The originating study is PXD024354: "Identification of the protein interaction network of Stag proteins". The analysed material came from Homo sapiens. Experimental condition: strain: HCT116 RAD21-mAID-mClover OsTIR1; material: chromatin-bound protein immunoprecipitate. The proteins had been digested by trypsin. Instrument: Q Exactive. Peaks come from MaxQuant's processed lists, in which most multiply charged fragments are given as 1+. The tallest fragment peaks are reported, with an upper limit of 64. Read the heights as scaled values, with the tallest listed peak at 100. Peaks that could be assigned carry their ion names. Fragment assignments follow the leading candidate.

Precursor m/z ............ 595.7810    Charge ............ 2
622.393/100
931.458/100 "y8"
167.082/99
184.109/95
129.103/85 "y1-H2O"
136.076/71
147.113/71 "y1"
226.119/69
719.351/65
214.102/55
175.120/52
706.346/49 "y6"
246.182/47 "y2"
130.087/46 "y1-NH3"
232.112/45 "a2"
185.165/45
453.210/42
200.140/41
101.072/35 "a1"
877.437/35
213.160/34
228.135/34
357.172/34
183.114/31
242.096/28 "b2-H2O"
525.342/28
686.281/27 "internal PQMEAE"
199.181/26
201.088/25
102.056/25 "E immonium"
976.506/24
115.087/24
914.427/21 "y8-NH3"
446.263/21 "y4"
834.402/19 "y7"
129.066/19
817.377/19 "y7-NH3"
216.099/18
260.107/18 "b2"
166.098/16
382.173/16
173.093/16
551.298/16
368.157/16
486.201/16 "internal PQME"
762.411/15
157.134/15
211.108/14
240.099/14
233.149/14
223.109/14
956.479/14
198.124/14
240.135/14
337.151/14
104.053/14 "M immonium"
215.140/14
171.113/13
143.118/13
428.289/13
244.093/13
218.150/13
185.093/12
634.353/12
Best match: QMPQMEAEVK (0.99)
Formula: C49H83N13O17S2
Calculated monoisotopic mass: 1189.5471 Da
Explained intensity: 33%
Backbone bonds with an ion: 6 of 9
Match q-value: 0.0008
Protein: Calcium homeostasis endoplasmic reticulum protein (CHERP, Q8IWX8)
Position in protein: 343-352
Observed mass: 1189.547 Da
Specificity: one end was not made by the enzyme
Residues whose order the peaks leave open: Q1-M2, M5-E6, A7-E8